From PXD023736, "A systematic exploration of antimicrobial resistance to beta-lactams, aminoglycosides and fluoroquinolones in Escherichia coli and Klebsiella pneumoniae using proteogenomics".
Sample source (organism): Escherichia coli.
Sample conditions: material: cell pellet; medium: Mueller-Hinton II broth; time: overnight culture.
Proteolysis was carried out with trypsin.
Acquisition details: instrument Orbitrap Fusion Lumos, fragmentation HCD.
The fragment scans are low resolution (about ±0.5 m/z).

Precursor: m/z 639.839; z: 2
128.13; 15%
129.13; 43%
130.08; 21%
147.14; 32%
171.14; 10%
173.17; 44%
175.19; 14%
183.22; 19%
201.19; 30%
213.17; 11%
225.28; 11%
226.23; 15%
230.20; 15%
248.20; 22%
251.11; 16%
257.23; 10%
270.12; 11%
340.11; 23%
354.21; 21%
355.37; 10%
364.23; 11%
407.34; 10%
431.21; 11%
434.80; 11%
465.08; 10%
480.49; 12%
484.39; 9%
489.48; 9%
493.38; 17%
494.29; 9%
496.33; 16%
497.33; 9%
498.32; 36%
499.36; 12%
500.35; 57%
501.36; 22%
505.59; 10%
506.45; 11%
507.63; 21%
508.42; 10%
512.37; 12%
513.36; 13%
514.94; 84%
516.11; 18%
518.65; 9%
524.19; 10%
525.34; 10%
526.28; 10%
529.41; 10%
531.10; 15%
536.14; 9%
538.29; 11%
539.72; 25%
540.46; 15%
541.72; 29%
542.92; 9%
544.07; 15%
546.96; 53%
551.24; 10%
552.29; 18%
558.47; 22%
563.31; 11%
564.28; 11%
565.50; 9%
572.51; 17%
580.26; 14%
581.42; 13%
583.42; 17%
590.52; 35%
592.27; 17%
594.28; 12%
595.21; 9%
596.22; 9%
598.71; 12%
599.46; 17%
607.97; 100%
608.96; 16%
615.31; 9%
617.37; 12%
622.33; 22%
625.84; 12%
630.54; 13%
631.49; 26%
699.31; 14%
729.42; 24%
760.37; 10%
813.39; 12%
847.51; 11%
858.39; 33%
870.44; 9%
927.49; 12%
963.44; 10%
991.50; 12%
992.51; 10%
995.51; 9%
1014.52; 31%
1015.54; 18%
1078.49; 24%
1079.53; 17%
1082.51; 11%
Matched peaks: 147.14 -> y1; 500.35 -> y4; 760.37 -> y6; 847.51 -> y7; 991.50 -> y9; 1078.49 -> y10; 590.52 -> y11^2; 201.19 -> b2; 129.13 -> y1-H2O; 257.23 -> y2-H2O; 183.22 -> b2-H2O; 270.12 -> b3-H2O; 858.39 -> b9-H2O; 173.17 -> a2; 501.36 -> y4 iso1; 992.51 -> y9 iso1; 1079.53 -> y10 iso1
Call: VTSGSSLM[Oxidation]PQKK
Probability correct: 0.99
Modifications: oxidation on M8 | Chemical formula: C53H95N15O19S | Bond coverage: 7 of 11 | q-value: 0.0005 | From protein: Argininosuccinate lyase (argH, Q8X730) | Organism: Escherichia coli | Neutral mass: 1277.663 Da | Order not shown by the fragments: G4-S5, L7-M8, P9-K11